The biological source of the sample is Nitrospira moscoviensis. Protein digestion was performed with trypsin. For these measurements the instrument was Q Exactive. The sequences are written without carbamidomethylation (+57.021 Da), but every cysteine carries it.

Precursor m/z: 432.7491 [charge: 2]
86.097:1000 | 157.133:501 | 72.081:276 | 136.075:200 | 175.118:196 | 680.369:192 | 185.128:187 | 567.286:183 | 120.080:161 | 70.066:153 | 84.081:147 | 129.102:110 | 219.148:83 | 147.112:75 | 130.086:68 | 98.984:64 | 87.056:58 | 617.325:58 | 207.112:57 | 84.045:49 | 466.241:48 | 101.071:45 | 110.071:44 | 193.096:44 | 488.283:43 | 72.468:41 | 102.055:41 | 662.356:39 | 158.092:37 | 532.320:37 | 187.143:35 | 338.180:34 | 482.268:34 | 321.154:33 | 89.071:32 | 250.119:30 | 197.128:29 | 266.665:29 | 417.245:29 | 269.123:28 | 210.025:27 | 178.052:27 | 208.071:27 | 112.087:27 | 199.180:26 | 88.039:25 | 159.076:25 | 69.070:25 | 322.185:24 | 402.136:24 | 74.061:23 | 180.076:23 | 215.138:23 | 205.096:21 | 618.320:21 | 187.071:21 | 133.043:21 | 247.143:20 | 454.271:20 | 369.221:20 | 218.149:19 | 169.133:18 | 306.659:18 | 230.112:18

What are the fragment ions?
74.061 is immonium T, 84.045 is immonium Q-NH3, 86.097 is immonium L/I, 101.071 is immonium Q, 112.087 is immonium R-NH3, 136.075 is immonium Y, 157.133 is a(2), 158.092 is y(1)-NH3, 175.118 is y(1), 185.128 is b(2), 187.143 is int(LT-CO), 197.128 is int(LT-H2O), 215.138 is int(LT), 230.112 is int(TQ), 321.154 is y(2)-NH3, 338.180 is y(2), 466.241 is y(3), 567.286 is y(4), 662.356 is y(5)-H2O, 680.369 is y(5)

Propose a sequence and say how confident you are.
ALLTQYR (99%)

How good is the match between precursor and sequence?
The theoretical value, m/z 432.7505, yields a relative error of -3.3 ppm.

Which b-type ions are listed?
b2.